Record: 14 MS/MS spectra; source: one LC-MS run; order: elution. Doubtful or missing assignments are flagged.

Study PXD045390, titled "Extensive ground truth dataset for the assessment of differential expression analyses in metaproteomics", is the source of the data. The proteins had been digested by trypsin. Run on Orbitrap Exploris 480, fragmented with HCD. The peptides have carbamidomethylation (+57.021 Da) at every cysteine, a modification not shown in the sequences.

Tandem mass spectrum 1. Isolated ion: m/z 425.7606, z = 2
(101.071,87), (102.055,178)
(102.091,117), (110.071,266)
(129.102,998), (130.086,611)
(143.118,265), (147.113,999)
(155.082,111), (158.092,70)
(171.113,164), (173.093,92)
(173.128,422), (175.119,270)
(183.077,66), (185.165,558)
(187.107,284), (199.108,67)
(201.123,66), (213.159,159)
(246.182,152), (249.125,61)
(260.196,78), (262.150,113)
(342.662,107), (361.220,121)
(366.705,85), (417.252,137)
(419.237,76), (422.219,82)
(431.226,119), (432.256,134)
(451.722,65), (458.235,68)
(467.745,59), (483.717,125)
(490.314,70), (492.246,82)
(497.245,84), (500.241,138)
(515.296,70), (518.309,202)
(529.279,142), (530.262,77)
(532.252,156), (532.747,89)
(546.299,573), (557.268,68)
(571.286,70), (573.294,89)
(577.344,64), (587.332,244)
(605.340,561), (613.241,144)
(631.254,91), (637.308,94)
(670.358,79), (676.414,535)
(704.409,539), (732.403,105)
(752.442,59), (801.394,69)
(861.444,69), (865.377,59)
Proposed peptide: RVYVSVK - 0.40
Fragment ions: 147.113: y1 | 246.182: y2 | 419.237: b3 | 518.309: b4 | 605.340: b5 | 704.409: b6 | 129.102: y1-H2O | 130.086: y1-NH3 | 587.332: b5-H2O | 490.314: a4 | 577.344: a5 | 676.414: a6 | 417.252: parent-NH3²⁺

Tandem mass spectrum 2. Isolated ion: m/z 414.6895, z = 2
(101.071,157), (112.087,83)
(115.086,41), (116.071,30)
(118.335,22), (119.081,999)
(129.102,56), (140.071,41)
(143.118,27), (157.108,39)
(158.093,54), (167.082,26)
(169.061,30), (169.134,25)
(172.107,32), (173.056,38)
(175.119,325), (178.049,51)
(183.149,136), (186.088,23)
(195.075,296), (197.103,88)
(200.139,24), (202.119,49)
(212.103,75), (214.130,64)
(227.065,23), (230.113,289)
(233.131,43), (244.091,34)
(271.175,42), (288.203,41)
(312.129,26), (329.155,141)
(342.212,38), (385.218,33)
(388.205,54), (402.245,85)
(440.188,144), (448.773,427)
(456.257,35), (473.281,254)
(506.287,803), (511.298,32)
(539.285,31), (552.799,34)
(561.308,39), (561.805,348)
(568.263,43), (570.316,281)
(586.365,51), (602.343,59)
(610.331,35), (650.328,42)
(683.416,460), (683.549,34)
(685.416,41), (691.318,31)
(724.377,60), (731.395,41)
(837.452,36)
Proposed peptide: none found

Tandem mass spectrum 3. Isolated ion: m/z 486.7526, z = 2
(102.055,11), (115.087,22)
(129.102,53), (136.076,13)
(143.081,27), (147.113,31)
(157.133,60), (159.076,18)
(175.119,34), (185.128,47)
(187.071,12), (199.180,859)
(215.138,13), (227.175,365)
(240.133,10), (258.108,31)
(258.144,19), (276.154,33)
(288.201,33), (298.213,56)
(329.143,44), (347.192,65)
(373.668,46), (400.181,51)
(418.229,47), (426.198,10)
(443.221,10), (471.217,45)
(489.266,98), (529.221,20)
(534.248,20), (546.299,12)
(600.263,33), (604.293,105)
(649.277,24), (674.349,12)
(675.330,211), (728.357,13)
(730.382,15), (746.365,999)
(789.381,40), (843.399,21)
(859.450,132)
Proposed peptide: no reliable match
Seems to contain ions of: LLAADAAAEK, 2+, precursor 486.77. Ions: 147.113: y1 | 227.175: b2 | 276.154: y2 | 298.213: b3 | 347.192: y3 | 418.229: y4 | 489.266: y5 | 604.293: y6 | 675.330: y7 | 746.365: y8 | 859.450: y9

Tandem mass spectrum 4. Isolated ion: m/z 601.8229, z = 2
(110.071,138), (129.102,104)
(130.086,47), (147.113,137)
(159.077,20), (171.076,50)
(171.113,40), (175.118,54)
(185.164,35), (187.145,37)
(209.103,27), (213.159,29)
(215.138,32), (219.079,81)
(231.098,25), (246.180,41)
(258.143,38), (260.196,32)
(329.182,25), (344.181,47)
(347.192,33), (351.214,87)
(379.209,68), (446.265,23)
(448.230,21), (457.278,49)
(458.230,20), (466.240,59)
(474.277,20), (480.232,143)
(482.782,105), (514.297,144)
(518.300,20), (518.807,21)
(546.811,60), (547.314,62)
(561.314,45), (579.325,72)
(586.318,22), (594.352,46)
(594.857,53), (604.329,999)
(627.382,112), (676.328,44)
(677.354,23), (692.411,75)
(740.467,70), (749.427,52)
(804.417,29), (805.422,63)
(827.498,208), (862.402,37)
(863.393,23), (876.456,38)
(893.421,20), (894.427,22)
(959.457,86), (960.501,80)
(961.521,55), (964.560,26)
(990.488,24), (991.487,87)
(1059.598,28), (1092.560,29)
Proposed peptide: no reliable match

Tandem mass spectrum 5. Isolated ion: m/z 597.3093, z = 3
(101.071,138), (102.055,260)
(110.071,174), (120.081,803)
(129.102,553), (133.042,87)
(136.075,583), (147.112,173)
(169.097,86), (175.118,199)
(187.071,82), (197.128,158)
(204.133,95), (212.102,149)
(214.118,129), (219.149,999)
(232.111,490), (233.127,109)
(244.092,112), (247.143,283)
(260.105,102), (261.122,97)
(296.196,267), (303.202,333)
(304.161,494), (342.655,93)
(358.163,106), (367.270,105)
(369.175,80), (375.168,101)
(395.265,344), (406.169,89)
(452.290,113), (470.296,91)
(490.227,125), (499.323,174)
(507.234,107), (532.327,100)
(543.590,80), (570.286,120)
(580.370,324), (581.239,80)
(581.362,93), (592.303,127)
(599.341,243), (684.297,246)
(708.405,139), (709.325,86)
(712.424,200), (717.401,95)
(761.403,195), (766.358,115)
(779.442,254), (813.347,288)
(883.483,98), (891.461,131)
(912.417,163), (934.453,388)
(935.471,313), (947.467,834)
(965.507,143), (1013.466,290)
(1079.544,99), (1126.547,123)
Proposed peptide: no confident match
Seems to contain ions of: YPNYQITVEGHADER, 3+, precursor 597.95. Ions: 175.118: y1 | 261.122: b2 | 304.161: y2 | 375.168: b3 | 490.227: y4 | 813.347: y7 | 912.417: y8 | 1013.466: y9 | 1126.547: y10

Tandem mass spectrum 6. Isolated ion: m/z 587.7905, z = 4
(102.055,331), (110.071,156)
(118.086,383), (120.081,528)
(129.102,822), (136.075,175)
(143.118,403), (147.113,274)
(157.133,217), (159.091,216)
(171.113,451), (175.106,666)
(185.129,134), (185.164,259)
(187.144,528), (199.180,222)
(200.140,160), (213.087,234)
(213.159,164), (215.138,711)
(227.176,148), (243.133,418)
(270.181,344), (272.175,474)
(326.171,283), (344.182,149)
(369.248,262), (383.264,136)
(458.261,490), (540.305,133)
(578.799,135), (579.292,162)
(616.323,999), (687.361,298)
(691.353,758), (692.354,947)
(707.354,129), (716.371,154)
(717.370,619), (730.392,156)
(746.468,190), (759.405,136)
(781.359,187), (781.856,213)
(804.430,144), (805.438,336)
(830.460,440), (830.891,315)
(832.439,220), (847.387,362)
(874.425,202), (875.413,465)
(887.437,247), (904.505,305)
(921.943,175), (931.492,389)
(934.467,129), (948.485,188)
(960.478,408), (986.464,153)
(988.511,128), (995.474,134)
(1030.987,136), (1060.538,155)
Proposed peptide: IVASHDYHAATHEEVLSEAIGV - 0.90
Fragment ions: 118.086: y1 | 175.106: y2 | 213.159: b2 | 781.359: b14²⁺ | 830.891: b15²⁺ | 887.437: b16²⁺ | 995.474: b18²⁺ | 1030.987: b19²⁺ | 270.181: y3-H2O | 921.943: b17-H2O²⁺ | 986.464: b18-H2O²⁺ | 185.164: a2 | 102.055: imm. E | 110.071: imm. H | 136.075: imm. Y | 781.856: b14²⁺ isotope

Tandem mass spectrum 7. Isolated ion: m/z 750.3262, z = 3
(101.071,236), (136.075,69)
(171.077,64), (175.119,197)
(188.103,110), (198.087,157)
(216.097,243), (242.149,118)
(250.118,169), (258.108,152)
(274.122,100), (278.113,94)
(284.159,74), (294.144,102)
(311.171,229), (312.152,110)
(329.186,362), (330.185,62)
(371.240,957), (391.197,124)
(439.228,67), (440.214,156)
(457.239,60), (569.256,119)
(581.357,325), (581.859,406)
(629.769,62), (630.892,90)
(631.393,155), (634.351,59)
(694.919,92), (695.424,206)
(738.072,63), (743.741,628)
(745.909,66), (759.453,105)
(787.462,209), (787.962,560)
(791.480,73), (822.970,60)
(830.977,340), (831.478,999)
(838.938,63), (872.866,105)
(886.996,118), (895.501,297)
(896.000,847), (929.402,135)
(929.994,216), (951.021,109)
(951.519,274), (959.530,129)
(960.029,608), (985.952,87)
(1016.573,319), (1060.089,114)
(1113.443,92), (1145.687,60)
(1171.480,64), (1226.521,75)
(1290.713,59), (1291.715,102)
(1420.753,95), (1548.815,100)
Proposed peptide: unassigned

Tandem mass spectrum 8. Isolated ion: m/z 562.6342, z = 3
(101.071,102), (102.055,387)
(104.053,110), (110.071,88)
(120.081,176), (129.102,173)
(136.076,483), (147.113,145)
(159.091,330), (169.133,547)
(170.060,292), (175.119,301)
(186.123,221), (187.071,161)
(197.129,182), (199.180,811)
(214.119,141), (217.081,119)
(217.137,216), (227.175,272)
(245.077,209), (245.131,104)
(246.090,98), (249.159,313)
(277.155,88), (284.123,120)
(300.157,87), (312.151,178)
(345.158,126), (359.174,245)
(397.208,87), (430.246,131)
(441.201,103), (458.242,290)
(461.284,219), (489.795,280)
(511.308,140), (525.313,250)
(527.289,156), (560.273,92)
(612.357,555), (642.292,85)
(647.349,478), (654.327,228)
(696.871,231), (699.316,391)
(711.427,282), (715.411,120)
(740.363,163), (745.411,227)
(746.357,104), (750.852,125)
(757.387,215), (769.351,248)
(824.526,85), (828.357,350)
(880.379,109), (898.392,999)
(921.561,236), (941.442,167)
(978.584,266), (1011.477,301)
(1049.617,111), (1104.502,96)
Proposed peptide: YIQLDPHALGSSSLGK - 0.35
Fragment ions: 147.113: y1 | 527.289: y11²⁺ | 277.155: b2 | 129.102: y1-H2O | 186.123: y2-H2O | 696.871: y14-NH3²⁺ | 249.159: a2 | 101.071: imm. Q | 110.071: imm. H | 136.076: imm. Y
Likely interfering peptide: IMNVIGEPVDEAGPLVTAHKR, 4+, precursor 562.30. Ions: 175.119: y1 | 245.131: b2 | 359.174: b3 | 458.242: b4 | 511.308: y4 | 612.357: y5 | 711.427: y6 | 757.387: b7 | 921.561: y8 | 978.584: y9 | 1049.617: y10

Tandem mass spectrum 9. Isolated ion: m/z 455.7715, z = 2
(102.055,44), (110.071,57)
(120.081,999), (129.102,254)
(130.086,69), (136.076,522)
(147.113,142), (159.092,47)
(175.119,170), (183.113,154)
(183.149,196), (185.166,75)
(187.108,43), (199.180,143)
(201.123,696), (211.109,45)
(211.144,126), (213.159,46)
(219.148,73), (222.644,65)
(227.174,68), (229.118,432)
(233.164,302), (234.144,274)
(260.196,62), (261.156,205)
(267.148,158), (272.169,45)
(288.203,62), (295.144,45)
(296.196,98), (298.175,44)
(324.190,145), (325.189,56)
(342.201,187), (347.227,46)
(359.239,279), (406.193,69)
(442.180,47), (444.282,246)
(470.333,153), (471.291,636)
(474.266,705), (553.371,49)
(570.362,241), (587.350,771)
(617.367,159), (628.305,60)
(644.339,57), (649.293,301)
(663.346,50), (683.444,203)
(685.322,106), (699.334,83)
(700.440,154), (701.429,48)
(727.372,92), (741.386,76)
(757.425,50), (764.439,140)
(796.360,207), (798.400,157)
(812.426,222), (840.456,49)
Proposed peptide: [Gln->pyro-Glu]-QLVIDALR - 0.75
Fragment ions: 175.119: y1 | 288.203: y2 | 359.239: y3 | 474.266: y4 | 587.350: y5 | 324.190: b3 | 296.196: a3
Likely interfering peptide: FFM[Oxidation]PILK, 2+, precursor 456.26. Ions: 147.113: y1 | 260.196: y2 | 295.144: b2 | 442.180: b3 | 470.333: y4 | 617.367: y5 | 764.439: y6

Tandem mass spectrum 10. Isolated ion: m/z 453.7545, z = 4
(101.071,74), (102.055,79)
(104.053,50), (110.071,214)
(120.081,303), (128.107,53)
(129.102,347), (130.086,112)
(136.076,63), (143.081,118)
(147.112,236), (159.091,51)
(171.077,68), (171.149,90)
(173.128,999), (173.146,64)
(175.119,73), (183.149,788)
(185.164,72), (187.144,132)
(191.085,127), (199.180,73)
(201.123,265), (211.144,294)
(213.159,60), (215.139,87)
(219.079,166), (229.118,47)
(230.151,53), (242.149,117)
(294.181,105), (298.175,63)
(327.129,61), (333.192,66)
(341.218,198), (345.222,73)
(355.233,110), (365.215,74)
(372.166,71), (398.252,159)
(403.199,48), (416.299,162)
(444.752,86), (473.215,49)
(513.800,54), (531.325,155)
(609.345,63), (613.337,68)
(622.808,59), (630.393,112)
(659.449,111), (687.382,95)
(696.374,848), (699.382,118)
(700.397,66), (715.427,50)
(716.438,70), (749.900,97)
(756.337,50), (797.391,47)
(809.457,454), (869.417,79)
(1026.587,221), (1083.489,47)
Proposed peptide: SILTSFHPDALVDIRK - 0.98
Fragment ions: 147.112: y1 | 416.299: y3 | 531.325: y4 | 630.393: y5 | 1026.587: y9 | 513.800: y9²⁺ | 699.382: y12²⁺ | 749.900: y13²⁺ | 201.123: b2 | 129.102: y1-H2O | 130.086: y1-NH3 | 173.128: a2 | 372.166: int(SFH) | 473.215: int(TSFH) | 110.071: imm. H | 120.081: imm. F

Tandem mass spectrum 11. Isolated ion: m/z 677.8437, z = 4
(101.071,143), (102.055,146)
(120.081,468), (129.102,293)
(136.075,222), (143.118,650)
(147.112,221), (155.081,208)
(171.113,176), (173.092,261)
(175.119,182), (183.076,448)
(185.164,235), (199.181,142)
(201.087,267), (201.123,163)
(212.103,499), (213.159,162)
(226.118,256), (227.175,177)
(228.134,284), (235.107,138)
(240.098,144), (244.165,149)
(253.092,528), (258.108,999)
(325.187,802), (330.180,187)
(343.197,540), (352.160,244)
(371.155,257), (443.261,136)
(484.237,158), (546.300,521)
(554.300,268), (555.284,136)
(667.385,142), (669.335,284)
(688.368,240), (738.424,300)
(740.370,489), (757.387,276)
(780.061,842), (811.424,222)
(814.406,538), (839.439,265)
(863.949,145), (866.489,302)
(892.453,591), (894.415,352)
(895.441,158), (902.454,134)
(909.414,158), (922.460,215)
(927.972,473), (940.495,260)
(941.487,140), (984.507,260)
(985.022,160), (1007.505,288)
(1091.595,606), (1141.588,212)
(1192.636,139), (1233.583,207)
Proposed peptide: EAGIPGTDLAGVHDAMPYLVQQNRR - 0.90
Fragment ions: 175.119: y1 | 688.368: y11²⁺ | 814.406: y13²⁺ | 863.949: y14²⁺ | 892.453: y15²⁺ | 927.972: y16²⁺ | 984.507: y17²⁺ | 780.061: y21³⁺ | 201.087: b2 | 258.108: b3 | 183.076: b2-H2O | 240.098: b3-H2O | 102.055: a1 | 173.092: a2 | 228.134: int(AGV) | 325.187: int(GIPG) | 371.155: int(PGTD) | 484.237: int(PGTDL) | 101.071: imm. Q | 136.075: imm. Y
Likely interfering peptide: DHVGFLAVTPQQAIEHIR, 3+, precursor 677.70. Ions: 253.092: b2 | 352.160: b3 | 554.300: y4 | 667.385: y5 | 669.335: b6 | 738.424: y6 | 740.370: b7 | 839.439: b8 | 866.489: y7 | 1091.595: y9 | 1192.636: y10

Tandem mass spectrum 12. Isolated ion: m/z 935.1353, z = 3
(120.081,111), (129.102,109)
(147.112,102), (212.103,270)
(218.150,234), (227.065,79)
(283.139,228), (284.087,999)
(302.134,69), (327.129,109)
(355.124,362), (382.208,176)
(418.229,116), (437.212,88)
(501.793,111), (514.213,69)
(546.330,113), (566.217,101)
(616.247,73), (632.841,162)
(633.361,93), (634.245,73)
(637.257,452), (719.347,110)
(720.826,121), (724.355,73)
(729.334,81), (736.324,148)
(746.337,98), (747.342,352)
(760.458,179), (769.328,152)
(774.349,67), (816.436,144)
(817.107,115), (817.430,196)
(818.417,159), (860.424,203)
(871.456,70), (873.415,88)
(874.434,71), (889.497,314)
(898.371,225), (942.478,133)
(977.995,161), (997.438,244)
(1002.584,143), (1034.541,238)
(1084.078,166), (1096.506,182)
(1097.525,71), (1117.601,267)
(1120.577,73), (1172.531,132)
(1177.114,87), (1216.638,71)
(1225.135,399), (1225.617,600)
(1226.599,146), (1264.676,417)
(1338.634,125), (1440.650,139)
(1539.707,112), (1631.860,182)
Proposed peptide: none found
Seems to contain ions of: TAETELEVVEGM[Oxidation]QFDR, 2+, precursor 935.43. Ions: 302.134: b3 | 437.212: y3 | 769.328: y6 | 774.349: b7 | 873.415: b8 | 898.371: y7 | 997.438: y8 | 1096.506: y9 | 1338.634: y11

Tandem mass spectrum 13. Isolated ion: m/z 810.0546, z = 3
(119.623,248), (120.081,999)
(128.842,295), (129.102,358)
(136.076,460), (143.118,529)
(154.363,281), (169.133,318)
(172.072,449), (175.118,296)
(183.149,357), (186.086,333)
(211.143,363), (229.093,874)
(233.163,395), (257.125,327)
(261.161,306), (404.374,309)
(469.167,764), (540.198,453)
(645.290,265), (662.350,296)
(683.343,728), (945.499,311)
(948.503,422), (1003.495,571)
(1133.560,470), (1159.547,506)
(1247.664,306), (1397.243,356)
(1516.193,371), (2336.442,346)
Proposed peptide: unassigned

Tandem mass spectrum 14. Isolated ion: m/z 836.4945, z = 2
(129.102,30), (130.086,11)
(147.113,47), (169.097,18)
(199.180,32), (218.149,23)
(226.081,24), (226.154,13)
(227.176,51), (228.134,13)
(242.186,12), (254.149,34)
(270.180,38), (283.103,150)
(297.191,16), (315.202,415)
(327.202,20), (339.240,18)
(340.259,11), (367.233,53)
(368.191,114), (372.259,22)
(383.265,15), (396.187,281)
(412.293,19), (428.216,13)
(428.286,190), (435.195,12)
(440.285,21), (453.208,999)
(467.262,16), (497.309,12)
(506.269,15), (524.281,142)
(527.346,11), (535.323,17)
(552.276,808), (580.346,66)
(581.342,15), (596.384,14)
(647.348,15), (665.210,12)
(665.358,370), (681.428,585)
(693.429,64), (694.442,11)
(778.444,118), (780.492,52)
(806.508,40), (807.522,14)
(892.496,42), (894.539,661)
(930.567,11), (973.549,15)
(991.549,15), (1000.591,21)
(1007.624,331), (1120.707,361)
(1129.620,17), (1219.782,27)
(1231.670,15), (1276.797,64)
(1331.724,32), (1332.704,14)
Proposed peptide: unidentified